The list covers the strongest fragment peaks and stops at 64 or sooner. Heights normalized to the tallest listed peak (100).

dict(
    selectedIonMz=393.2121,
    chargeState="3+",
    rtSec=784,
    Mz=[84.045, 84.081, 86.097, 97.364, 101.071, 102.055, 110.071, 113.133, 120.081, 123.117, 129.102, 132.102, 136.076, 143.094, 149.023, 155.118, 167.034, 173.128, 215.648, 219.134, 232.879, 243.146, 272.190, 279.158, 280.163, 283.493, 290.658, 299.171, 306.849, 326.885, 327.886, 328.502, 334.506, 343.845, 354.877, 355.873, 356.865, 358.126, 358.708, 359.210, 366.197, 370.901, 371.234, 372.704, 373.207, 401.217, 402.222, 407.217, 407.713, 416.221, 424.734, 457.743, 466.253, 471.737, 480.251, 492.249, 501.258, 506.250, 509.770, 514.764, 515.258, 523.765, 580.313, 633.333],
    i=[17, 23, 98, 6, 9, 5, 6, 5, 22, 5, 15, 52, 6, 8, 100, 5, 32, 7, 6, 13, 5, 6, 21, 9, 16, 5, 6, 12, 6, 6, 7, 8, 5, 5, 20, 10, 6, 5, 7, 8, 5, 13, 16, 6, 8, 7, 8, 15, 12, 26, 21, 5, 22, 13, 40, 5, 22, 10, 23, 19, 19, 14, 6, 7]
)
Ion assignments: 86.10 L/I immonium, 132.10 y1, 480.25 b7²⁺, 416.22 b6²⁺, 120.08 F immonium, 515.26 b8-NH3²⁺, 514.76 b8-H2O²⁺, 84.05 Q-NH3 immonium, 407.22 b6-H2O²⁺, 523.77 b8²⁺, 219.13 y2, 471.74 b7-NH3²⁺, 407.71 b6-NH3²⁺, 299.17 b4²⁺, 101.07 Q immonium, 290.66 b4-NH3²⁺, 110.07 H immonium, 580.31 b4-NH3, 372.70 b5²⁺
Peptide call: RRFHFSQSL
Assignment confidence: 95%
Next best: none in contention
Formula: C53H80N18O13
Theoretical neutral mass: 1176.6152 Da
Precursor mass error: -0.6 ppm
Backbone bonds with an ion: 5 of 8
Precursor neutral mass: 1176.614 Da
Order not fixed by the main ion series: R1-H4

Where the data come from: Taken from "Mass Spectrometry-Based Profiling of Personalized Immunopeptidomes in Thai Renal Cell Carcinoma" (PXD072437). Species: Homo sapiens. Tissue pulverised and lysed; HLA class I complexes immunopurified with W6/32 antibody on Protein G; peptides eluted in 10% acetic acid; offline RP-HPLC into 11 pooled fractions; nano LC-MS/MS on Q Exactive, label-free. The sample: material: kidney tumour tissue; clinical group: renal cell carcinoma; extract: HLA class I immunopeptides (W6/32 immunoprecipitation); fraction: 3. The peptides were not produced by a protease digestion step. The mass spectrometer used for acquisition was Q Exactive HF.